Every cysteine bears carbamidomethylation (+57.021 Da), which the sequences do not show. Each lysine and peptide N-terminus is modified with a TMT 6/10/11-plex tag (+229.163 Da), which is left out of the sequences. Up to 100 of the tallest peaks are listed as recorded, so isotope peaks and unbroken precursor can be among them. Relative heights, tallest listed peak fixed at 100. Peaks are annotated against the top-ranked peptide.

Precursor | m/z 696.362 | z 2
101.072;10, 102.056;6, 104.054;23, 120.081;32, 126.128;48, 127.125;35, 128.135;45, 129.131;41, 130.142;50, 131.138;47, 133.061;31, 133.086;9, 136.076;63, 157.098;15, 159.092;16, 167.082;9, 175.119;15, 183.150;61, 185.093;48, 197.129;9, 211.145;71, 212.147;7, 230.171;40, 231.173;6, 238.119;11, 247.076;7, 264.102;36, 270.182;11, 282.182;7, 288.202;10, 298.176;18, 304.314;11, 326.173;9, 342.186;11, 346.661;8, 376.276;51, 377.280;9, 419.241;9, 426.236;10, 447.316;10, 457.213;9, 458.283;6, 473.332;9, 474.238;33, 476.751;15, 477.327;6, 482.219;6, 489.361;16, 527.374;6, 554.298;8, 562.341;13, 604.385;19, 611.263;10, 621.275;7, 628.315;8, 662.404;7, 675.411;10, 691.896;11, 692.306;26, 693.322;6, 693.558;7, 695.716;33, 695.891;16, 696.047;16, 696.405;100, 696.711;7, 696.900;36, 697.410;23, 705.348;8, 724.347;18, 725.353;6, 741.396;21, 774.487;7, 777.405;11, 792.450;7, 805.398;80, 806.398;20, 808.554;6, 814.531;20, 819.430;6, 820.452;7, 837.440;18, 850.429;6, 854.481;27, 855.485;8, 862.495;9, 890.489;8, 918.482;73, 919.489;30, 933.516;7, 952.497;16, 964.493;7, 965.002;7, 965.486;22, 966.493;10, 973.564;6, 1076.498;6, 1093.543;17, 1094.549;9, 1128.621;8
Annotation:
133.061  y1
264.102  y2
474.238  y4
621.275  b3
805.398  b5
918.482  b6
1128.621  b8
247.076  y2-17
457.213  y4-17
628.315  b4-64
741.396  b5-64
854.481  b6-64
777.405  a5
890.489  a6
342.186  internal-PLM
102.056  E immonium
104.054  M immonium
230.171  tag ion
126.128  reporter
127.125  reporter
128.135  reporter
129.131  reporter
130.142  reporter
131.138  reporter
231.173  tag ion isotope
806.398  b5 isotope
855.485  b6-64 isotope
919.489  b6 isotope
What it could be:
  DM[+15.9949]EALLPLMN (prob. 99%)
Modified residues: oxidation on M2
Chemical formula: C57[13C]4H103N12[15N]O19S2
Intensity explained: 40%
Stretches of unproven order: D1-E3, A4-L5, P7-L8

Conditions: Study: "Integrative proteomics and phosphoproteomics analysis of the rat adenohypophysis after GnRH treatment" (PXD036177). The sample derives from Rattus norvegicus. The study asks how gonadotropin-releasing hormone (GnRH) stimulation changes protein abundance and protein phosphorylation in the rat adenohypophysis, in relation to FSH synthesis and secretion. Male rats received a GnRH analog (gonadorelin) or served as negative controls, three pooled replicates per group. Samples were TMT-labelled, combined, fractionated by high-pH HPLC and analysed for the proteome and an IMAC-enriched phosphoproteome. The sample: material: adenohypophysis; multiplexed conditions: negative control and GnRH (gonadorelin) treated. The protein sample was treated with trypsin for digestion. Acquisition: HCD on Q Exactive HF.